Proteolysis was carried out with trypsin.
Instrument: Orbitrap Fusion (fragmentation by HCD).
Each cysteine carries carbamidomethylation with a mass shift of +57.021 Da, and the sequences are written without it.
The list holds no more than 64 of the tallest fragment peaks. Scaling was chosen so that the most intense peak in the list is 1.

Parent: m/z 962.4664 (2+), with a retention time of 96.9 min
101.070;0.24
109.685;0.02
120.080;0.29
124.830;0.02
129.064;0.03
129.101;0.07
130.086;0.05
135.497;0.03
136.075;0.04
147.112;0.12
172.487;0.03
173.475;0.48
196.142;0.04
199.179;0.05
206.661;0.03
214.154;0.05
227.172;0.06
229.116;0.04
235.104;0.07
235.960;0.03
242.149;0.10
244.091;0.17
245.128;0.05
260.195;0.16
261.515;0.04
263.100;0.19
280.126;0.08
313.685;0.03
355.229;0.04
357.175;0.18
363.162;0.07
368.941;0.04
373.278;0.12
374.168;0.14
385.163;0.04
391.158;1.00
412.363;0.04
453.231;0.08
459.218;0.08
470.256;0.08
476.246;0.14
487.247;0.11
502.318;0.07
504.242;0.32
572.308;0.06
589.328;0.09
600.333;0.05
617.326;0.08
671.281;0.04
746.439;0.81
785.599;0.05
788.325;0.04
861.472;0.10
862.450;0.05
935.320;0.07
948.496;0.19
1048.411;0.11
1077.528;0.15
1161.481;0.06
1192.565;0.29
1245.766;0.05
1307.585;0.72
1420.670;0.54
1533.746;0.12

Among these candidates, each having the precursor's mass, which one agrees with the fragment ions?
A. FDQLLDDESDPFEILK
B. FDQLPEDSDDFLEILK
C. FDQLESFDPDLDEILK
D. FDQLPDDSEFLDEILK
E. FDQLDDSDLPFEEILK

Answer: A, FDQLLDDESDPFEILK.

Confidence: 0.99
Ions assigned:
Q immonium 101.070
F immonium 120.080
y1-H2O+ 129.101
y1-NH3+ 130.086
y1+ 147.112
int. LL-CO 199.179
int. QL-CO 214.154
int. LL 227.172
int. LD 229.116
a2+ 235.104
int. QL 242.149
int. DQ 244.091
int. PF 245.128
y2+ 260.195
b2+ 263.100
int. QLL 355.229
int. DQL 357.175
a3+ 363.162
y3+ 373.278
int. PFE 374.168
b3+ 391.158
int. DQLL 470.256
a4+ 476.246
y4+ 502.318
b4+ 504.242
a5+ 589.328
int. PFEIL 600.333
b5+ 617.326
y6+ 746.439
y7+ 861.472
y8+ 948.496
y9+ 1077.528
y10+ 1192.565
y11+ 1307.585
y12+ 1420.670
y13+ 1533.746